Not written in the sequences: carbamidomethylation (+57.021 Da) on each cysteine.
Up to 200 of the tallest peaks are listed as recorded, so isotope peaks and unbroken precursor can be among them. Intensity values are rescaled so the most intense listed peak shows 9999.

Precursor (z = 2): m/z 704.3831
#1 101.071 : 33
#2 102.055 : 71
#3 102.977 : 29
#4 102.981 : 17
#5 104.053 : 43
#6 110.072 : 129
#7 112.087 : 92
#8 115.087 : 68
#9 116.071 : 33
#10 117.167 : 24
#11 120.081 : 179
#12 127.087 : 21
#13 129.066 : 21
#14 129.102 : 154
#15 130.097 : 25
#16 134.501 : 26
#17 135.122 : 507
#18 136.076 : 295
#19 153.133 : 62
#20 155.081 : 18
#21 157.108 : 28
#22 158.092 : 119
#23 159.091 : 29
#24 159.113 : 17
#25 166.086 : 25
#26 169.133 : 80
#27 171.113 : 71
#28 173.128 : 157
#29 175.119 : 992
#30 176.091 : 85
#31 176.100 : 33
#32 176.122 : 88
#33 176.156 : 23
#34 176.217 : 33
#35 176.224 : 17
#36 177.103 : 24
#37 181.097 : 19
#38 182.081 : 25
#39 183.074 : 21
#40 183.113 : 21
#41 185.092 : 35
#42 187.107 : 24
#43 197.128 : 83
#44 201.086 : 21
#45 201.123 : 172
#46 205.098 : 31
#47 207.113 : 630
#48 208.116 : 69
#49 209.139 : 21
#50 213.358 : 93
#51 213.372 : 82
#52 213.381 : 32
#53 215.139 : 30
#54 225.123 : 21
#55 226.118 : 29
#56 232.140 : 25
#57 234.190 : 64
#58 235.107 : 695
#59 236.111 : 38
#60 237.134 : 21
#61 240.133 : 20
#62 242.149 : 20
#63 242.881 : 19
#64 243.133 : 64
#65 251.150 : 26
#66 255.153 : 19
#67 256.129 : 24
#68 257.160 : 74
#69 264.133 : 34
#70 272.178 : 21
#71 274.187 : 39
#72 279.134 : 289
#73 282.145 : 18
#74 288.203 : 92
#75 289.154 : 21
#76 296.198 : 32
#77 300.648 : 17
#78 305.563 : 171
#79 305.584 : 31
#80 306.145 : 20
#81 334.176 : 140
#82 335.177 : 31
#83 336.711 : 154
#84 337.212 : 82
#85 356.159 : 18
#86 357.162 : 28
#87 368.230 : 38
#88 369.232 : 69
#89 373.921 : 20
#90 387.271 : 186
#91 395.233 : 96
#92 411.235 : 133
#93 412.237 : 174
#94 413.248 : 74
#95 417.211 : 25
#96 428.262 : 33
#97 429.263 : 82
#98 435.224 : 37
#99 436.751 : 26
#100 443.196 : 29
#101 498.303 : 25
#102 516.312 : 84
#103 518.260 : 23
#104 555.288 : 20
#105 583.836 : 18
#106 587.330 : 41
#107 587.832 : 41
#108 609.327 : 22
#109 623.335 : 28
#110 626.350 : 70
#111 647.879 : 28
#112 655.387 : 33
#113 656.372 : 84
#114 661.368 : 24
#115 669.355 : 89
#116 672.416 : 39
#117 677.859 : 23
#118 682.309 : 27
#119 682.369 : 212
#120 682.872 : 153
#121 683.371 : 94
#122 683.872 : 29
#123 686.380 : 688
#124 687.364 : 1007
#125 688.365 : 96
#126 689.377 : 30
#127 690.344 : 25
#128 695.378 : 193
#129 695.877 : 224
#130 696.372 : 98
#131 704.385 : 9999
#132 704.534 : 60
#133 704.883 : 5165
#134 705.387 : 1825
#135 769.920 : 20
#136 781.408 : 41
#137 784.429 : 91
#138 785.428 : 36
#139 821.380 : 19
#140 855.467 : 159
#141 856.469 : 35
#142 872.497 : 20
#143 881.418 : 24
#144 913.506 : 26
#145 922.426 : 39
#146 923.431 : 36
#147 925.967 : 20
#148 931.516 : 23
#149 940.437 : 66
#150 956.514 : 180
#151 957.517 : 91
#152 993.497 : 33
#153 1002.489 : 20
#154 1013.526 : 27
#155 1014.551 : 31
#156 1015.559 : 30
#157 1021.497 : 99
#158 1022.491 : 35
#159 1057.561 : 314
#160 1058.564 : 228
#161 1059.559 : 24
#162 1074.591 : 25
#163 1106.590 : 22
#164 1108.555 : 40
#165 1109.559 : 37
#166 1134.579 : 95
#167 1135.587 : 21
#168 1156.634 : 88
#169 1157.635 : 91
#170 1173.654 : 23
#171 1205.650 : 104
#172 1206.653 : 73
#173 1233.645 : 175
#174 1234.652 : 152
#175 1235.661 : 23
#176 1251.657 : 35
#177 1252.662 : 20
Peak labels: Imm-E at 102.055, Imm-R-NH3 at 112.087, Imm-F at 120.081, y1-H2O at 157.108, y1-NH3 at 158.092, internal VT-CO at 173.128, y1 at 175.119, y1+i at 176.122, internal VT-H2O at 183.113, internal AE at 201.086, internal VT at 201.123, a2 at 207.113, a2+i at 208.116, internal EI-CO at 215.139, internal EI-H2O at 225.123, b2 at 235.107, b2+i at 236.111, internal EI at 243.133, y2-NH3 at 257.160, y2 at 274.187, b3 at 334.176, b3+i at 335.177, y3 at 387.271, b4-H2O at 417.211, b4 at 435.224, y7²⁺ at 436.751, y4-H2O at 498.303, y4 at 516.312, b5-H2O at 518.260, y10²⁺ at 587.330, y10²⁺+i at 587.832, y5-NH3 at 655.387, y5 at 672.416, p-H2O²⁺ at 695.378, p-H2O²⁺+i at 695.877, p²⁺ at 704.385, p²⁺+i at 704.883, p²⁺+2i at 705.387, y6-NH3 at 784.429, y6-NH3+i at 785.428, y7-NH3 at 855.467, y7-NH3+i at 856.469, y7 at 872.497, y8-NH3 at 956.514, y8-NH3+i at 957.517, a9 at 993.497, b9 at 1021.497, b9+i at 1022.491, y9-NH3 at 1057.561, y9-NH3+i at 1058.564, y9-NH3+2i at 1059.559, y9 at 1074.591, a10 at 1106.590, b10 at 1134.579, b10+i at 1135.587, y10-NH3 at 1156.634, y10-NH3+i at 1157.635, y10 at 1173.654, a11 at 1205.650, a11+i at 1206.653, b11 at 1233.645, b11+i at 1234.652, b11+2i at 1235.661
Ranking:
1. SFVTTAEREIVR	0.99
Modified residues: none | Elemental formula: C61H102N18O20 | Precursor mass error: -0.1 ppm | Matched intensity: 75% | Backbone bonds with an ion: 9 of 11 | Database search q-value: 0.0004 | Termini: one end was not made by the enzyme | Residues the ladder does not order: S1-F2, A6-E7

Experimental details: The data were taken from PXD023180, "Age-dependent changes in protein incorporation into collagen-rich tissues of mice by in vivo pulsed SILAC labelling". This sample is of Mus musculus origin. Sample details: treatment: pulsed SILAC heavy lysine diet. The digestion used trypsin. Acquired with HCD fragmentation.